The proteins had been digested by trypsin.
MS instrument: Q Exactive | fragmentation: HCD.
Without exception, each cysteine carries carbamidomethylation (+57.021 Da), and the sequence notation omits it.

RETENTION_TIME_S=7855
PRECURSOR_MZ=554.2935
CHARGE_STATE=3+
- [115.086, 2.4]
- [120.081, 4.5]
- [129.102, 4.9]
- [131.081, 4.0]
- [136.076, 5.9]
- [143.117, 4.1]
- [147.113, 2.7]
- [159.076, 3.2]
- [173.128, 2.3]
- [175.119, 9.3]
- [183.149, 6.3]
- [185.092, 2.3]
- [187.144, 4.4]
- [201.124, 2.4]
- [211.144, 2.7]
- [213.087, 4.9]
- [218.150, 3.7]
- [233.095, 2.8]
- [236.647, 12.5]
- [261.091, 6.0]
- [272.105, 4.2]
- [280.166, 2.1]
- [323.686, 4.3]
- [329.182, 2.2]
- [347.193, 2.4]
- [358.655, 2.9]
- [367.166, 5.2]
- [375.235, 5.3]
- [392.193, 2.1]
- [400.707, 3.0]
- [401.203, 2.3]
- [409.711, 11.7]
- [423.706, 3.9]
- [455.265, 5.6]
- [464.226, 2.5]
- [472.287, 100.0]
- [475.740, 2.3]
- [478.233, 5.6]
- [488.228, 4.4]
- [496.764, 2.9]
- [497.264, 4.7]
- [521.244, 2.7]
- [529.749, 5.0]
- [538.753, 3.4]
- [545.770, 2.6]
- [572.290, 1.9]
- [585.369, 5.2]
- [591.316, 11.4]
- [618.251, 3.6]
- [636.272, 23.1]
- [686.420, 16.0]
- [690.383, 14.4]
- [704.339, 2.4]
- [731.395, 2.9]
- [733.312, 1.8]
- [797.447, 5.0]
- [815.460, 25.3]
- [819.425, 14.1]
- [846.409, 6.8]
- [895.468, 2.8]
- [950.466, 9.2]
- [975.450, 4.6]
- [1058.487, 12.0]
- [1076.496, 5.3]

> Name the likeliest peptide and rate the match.
DGPTHQPIETIPSLR
Probability: 99%

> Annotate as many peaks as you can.
173.128 [internal-SL-CO] | 175.119 [y1] | 183.149 [internal-PI-CO] | 185.092 [internal-PS] | 201.124 [internal-SL] | 211.144 [internal-PI] | 236.647 [y4 2+] | 358.655 [b7-NH3 2+] | 367.166 [b7 2+] | 375.235 [y3] | 423.706 [b8 2+] | 455.265 [y4-NH3] | 464.226 [internal-PTHQ] | 472.287 [y4] | 488.228 [b9 2+] | 529.749 [b10-H2O 2+] | 538.753 [b10 2+] | 585.369 [y5] | 636.272 [b6] | 686.420 [y6] | 797.447 [y7-H2O] | 815.460 [y7] | 846.409 [b8] | 975.450 [b9] | 1058.487 [b10-H2O] | 1076.496 [b10]

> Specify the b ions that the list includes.
b6, b7, b8, b9 and b10.

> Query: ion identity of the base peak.
At m/z 472.287: y4, corresponding to the last 4 residues (PSLR), charge 1+.

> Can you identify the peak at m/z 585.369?
The ion observed at m/z 585.369 is y5. It represents the last 5 residues (IPSLR), charge 1+.

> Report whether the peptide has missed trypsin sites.
Missed cleavages: none.